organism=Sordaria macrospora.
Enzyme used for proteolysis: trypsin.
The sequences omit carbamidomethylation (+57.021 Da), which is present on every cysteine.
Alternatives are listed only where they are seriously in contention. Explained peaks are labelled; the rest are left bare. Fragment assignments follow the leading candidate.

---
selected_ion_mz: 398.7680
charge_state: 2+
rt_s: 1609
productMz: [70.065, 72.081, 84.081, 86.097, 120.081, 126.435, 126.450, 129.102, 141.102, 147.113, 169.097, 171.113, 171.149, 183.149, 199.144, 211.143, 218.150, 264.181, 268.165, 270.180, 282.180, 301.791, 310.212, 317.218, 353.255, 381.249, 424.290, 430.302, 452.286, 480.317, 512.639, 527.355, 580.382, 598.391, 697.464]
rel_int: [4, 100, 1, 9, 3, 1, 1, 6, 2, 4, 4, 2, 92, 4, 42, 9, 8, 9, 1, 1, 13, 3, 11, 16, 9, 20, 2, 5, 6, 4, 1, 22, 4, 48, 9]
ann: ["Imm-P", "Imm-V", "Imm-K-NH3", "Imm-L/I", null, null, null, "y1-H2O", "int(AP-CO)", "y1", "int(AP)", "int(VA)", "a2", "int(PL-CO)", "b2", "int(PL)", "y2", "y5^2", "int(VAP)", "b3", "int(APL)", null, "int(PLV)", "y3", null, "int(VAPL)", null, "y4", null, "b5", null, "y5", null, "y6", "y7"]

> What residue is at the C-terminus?
K, lysine.

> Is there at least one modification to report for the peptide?
No.

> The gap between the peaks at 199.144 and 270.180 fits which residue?
The gap comes to 71.036. The residue that fits is alanine (A), residue mass 71.037.

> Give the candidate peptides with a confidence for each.
VVAPLVAK, 99%

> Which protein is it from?
Uncharacterized protein (SMACR_03773, A0A8S8ZFE0), residues 604 to 611.

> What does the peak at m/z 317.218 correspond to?
The ion at m/z 317.218 is y3, corresponding to the last 3 residues (VAK), charge 1+.